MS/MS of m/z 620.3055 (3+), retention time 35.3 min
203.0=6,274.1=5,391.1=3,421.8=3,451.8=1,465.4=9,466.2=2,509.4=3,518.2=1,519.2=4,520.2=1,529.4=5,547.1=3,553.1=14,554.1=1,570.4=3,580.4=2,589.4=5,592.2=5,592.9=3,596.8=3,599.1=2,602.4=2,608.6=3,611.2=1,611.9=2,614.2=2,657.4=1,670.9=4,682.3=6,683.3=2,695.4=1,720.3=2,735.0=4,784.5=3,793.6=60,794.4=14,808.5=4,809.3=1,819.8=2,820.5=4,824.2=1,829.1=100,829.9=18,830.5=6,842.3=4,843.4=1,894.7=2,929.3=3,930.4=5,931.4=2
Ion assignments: 391.1 (y3 +M[+15.9949]PK); 519.2 (y4 +Q); 682.3 (y5 +Y); 842.3 (y6 +C[+57.0215]); 421.8 (y6^2+); 929.3 (y7 +S); 465.4 (y7^2+); 570.4 (y9^2+ +PL); 793.6 (y13^2+); 829.1 (y14^2+ +A); 553.1 (y14^3+); 203.0 (b2 +AM); 274.1 (b3 +A); 720.3 (b7); 930.4 (b9 +PL); 509.4 (b10^2+ +S); 589.4 (b11^2+ +C[+57.0215]); 670.9 (b12^2+ +Y); 735.0 (b13^2+ +Q); 808.5 (b14^2+ +M[+15.9949]); 520.2 (y4 13C); 683.3 (y5 13C); 843.4 (y6 13C); 931.4 (b9 13C)
Candidate: AMAPVHLPLSC[+57.0215]YQM[+15.9949]PK
Confidence: high
Backbone bonds with an ion: 9 of 15; Order not fixed by the main ion series: A1-M2, P4-L7, P8-L9, P15-K16

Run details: Conditions of this sample: run type: standard; material: synthetic tryptic peptide pool. Measured on Orbitrap Fusion ETD (CID). Low-resolution MS/MS; allow 0.5 m/z on fragment masses. No biological sample was used; the peptides were synthesised.